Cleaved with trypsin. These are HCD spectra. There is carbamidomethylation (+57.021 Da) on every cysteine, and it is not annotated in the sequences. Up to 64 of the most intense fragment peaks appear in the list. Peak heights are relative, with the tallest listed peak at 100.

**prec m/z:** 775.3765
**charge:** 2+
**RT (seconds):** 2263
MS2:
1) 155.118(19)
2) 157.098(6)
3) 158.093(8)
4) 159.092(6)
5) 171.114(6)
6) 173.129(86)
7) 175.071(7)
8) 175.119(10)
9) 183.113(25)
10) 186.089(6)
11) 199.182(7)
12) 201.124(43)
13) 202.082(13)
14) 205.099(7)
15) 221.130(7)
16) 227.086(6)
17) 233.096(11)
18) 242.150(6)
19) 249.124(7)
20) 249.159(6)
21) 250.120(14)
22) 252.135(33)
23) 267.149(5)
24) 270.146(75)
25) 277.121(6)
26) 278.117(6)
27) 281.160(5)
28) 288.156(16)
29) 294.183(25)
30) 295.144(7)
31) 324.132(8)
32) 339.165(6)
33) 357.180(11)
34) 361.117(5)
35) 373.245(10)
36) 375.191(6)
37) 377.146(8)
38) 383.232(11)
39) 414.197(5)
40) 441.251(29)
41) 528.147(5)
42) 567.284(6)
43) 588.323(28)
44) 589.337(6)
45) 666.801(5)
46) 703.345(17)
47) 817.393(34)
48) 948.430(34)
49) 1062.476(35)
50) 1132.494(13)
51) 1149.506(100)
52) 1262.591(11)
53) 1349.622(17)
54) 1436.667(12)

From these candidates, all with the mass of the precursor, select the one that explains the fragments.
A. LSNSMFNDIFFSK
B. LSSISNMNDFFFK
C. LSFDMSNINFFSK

B

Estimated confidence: secure
Fragment assignments: a2 = 173.129 | internal SS = 175.071 | b2-18 = 183.113 | b2 = 201.124 | internal SN = 202.082 | internal FF-28 = 267.149 | b3-18 = 270.146 | b3 = 288.156 | y2 = 294.183 | internal FF = 295.144 | internal MND = 361.117 | internal SSIS = 375.191 | internal NDF = 377.146 | b4-18 = 383.232 | y3 = 441.251 | y4 = 588.323 | y11-17^2+ = 666.801 | y5 = 703.345 | y6 = 817.393 | y7 = 948.430 | y8 = 1062.476 | y9 = 1149.506 | y10 = 1262.591 | y11 = 1349.622 | y12 = 1436.667